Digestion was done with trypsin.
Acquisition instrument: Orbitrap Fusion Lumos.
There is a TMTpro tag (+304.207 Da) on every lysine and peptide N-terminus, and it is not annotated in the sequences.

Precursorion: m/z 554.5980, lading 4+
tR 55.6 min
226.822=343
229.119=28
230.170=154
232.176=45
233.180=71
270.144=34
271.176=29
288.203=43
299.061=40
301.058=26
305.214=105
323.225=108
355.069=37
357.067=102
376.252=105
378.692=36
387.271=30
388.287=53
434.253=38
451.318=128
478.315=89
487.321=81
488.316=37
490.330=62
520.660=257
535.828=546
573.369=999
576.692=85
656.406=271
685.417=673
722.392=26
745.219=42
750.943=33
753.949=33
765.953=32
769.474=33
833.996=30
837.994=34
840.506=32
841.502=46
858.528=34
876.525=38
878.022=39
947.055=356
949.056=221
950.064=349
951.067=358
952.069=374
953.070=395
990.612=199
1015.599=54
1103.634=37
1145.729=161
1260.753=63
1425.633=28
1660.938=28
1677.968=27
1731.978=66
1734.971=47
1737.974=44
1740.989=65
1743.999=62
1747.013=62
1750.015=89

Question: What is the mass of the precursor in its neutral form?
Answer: Result 2214.363 Da; calc: (m/z − 1.00728) × 4.

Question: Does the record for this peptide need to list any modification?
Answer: Yes, the peptide bears deamidation on N4.

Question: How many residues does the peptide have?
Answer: Residue count: 12.

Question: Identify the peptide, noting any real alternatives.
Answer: AFKN[Deamidated]GKPATVLR
Confidence in the match: very high

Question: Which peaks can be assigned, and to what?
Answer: 288.203 is y2; 387.271 is y3; 488.316 is y4; 656.406 is y6; 1145.729 is y8; 573.369 is y8++; 1260.753 is y9; 376.252 is b1; 478.315 is b3++; 535.828 is b4++; 520.660 is b6+++; 576.692 is b8+++; 271.176 is y2-NH3; 270.144 is int(PAT); 305.214 is intact tag

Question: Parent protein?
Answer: Putative K(+)-stimulated pyrophosphate-energized sodium pump (ppa, Q6MMC1), residues 291 to 302.

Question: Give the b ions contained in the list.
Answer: b1, b3, b4, b6 and b8.

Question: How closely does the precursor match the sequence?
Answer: By calculation the m/z is 554.5990, which means an error of -1.9 ppm.

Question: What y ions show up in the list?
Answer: y2, y3, y4, y6, y8 and y9.